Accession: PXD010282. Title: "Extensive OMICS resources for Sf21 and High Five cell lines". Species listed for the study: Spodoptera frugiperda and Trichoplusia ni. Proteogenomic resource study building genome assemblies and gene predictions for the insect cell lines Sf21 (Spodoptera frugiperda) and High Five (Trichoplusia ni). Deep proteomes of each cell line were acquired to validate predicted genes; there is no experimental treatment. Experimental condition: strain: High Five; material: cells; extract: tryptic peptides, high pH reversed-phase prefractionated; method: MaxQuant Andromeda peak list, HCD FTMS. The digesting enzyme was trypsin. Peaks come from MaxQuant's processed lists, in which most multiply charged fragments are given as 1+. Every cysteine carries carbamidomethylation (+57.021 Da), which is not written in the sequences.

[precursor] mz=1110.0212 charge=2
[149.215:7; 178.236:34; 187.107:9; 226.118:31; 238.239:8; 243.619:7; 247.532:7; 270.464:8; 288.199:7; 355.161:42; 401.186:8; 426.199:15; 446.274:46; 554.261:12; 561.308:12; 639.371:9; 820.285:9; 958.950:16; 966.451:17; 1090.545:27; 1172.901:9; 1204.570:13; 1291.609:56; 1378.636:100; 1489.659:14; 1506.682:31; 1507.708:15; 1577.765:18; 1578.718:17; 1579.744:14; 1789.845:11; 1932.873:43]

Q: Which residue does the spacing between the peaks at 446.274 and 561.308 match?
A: The spacing comes out at 115.034. That corresponds to aspartate (D), residue mass 115.027.

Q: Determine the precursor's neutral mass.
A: Take the m/z, subtract 1.00728, multiply what remains by 2, and you get 2218.028 Da.

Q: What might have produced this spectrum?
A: SVTPQEAQSSNGNMNLDSAIR
Conf.: confident

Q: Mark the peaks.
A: 1378.636 is y13; 1291.609 is y12; 446.274 is y4; 355.161 is int PQE; 226.118 is int PQ; 1506.682 is y14; 1090.545 is y10; 1577.765 is y15; 966.451 is y18(2+); 426.199 is int PQEA; 1489.659 is y14-17; 1204.570 is y11; 554.261 is int PQEAQ; 561.308 is y5; 187.107 is b2; 288.199 is y2

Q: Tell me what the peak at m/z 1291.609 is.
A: The ion observed at m/z 1291.609 is y12. It represents the last 12 residues (SNGNMNLDSAIR), charge 1+.